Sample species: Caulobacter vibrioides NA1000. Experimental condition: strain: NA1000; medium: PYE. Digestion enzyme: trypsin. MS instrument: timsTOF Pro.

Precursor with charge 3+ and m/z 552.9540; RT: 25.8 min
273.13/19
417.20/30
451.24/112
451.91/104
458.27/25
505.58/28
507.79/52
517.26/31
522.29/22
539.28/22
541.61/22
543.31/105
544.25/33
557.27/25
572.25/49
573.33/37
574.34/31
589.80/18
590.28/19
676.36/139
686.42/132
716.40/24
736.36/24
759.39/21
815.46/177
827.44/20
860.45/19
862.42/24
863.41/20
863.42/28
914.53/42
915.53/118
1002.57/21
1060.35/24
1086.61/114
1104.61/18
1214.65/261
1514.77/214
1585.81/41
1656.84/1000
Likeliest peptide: AAYHEAGLLGEVDRR, probability 90%
PTMs: none | Elemental formula: C71H113N23O23 | Error: +1.3 ppm | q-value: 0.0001 | Source protein: tRNA-dihydrouridine(20/20a) synthase (dusA, A0A0H3C7X0) | Position in protein: 235-249 | Species: Caulobacter vibrioides | Neutral mass: 1655.840 Da
Annotation:
451.24 y12+++
507.79 y9++
543.31 y10++
544.25 a5+
572.25 b5+
676.36 y12++
827.44 y7-NH3+
1214.65 y11+
1514.77 y13+
1585.81 y14+
1656.84 precursor+
Likely interfering peptide: TSVEIQNAIK (2+), giving b4+ 417.20, y6+ 686.42, y7+ 815.46, y8+ 914.53